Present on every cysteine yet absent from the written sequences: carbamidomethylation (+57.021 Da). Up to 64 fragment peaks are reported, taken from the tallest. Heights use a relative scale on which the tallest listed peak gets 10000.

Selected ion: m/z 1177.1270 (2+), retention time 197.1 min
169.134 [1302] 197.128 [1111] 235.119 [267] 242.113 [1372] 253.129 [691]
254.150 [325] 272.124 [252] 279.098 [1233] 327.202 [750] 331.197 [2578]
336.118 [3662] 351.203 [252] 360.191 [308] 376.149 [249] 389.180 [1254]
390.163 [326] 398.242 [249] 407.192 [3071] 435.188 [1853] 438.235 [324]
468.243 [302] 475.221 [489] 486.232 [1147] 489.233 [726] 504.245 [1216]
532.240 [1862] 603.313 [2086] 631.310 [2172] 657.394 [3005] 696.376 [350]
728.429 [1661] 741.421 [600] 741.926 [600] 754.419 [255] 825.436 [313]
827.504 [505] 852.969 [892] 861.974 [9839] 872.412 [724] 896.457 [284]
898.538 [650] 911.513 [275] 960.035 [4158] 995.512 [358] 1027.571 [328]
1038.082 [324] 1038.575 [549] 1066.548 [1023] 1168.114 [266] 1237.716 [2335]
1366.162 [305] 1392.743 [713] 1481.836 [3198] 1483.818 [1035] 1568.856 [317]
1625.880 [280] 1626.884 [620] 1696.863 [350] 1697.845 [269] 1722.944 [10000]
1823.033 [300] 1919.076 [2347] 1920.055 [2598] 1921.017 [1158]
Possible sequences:
  YDGVPVPGSPFPLEAVAPTKPSK - almost certain, 99%
Elemental formula: C110H169N25O32; Calculated mass: 2352.2365 Da; Precursor error: +1.2 ppm; Share of listed intensity explained: 85%; Backbone bonds with an ion: 15 of 22; From protein: Filamin-A (FLNA, P21333); Location: 1047-1069; Organism: Homo sapiens
Fragment ions: y3 at 331.197, y6 at 657.394, y7 at 728.429, y8 at 827.504, y9 at 898.538, y10 at 1027.571, y12 at 1237.716, y14 at 1481.836, y14²⁺ at 741.421, y15 at 1568.856, y16 at 1625.880, y17 at 1722.944, y17²⁺ at 861.974, y18²⁺ at 911.513, y19 at 1919.076, y19²⁺ at 960.035, y21²⁺ at 1038.082, b2 at 279.098, b3 at 336.118, b4 at 435.188, b5 at 532.240, b6 at 631.310, b9 at 872.412, b17 at 1696.863, y17-H2O²⁺ at 852.969, a4 at 407.192, a5 at 504.245, a6 at 603.313, precursor-H2O²⁺ at 1168.114, int VP-CO at 169.134, int VP at 197.128, int PGS at 242.113, int GVP at 254.150, int DGV at 272.124, int PTK at 327.202, int PVPG at 351.203, int GSPF at 389.180, int APTK at 398.242, int PVPGS at 438.235, int PGSPF at 486.232, y14²⁺ iso1 at 741.926, y21²⁺ iso1 at 1038.575

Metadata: The sample originates from Homo sapiens. The sample: material: peripheral blood mononuclear cell nuclear extract; treatment: none (nuclear proteome); extract: nuclear extract, FASP digest; method: label-free, UPS2 spike-in. Fragmentation | HCD.